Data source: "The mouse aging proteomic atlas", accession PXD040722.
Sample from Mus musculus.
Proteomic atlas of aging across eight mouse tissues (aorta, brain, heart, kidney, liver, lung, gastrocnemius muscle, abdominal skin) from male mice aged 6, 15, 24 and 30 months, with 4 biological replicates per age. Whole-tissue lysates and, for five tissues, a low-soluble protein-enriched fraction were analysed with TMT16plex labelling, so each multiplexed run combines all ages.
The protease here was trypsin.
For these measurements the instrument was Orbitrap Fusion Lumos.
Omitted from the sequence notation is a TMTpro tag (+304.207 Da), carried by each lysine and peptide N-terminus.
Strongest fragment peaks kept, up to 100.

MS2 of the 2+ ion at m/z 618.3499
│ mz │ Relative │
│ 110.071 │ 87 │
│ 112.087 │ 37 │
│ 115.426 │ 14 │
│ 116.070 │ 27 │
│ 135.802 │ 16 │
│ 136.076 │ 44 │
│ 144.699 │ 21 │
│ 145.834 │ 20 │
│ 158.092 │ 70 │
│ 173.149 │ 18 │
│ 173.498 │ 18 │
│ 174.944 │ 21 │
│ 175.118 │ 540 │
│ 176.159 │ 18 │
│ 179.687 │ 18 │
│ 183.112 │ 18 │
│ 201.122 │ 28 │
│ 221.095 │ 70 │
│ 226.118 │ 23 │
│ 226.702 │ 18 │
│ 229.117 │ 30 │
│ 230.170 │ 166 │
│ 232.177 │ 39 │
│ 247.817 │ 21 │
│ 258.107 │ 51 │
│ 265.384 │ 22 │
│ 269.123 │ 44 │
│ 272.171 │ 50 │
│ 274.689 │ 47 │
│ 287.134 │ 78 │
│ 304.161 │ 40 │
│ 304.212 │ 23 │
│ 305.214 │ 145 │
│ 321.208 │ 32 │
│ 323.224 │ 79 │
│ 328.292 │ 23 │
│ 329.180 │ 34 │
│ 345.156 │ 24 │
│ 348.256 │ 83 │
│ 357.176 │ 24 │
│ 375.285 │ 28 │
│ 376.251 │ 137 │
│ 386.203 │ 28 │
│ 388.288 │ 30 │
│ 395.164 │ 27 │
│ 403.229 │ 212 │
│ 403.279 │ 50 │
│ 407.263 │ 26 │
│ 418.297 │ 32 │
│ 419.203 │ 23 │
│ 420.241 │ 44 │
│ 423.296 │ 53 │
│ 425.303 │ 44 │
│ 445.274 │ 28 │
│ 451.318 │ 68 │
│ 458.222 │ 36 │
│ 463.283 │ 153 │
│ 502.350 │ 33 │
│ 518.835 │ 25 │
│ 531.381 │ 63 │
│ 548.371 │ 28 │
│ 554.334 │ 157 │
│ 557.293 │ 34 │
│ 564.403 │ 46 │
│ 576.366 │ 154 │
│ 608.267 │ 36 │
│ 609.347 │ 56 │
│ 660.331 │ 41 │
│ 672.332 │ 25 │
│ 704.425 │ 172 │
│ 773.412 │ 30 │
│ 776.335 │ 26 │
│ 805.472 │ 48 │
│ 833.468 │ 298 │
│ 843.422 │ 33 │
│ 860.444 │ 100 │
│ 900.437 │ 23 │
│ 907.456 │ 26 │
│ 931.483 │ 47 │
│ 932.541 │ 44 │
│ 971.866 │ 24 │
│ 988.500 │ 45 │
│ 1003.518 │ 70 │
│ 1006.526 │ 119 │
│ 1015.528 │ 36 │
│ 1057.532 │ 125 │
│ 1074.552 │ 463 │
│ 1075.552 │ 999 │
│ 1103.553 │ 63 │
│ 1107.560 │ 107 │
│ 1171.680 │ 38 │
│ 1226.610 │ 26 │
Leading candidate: ASLQEVER - very strong
Modifications: only the fixed ones
Chemical formula: C46[13C]7H91N13[15N]2O18
Monoisotopic mass: 1234.6842 Da
Precursor mass error: +0.8 ppm
Matched intensity: 39%
Backbone bonds with an ion: 7 of 7
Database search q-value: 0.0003
From protein: Rootletin (Crocc, Q8CJ40)
Location: 1267-1274
Protein's organism: Mus musculus
Observed mass: 1234.685 Da
Residues the ladder does not order: none
What each peak is: 112.09 (imm(R-NH3)), 158.09 (y1-NH3), 175.12 (y1), 287.13 (y2-NH3), 304.16 (y2), 305.21 (tag ion), 329.18 (int. SLQ), 348.26 (a1), 357.18 (int. QEV), 376.25 (b1), 386.20 (y3-NH3), 403.23 (y3), 445.27 (b2-H2O), 458.22 (int. SLQE), 463.28 (b2), 548.37 (a3), 576.37 (b3), 609.35 (prec-H2O^2), 660.33 (y5), 704.43 (b4), 773.41 (y6), 805.47 (a5), 833.47 (b5), 843.42 (y7-NH3), 860.44 (y7), 932.54 (b6)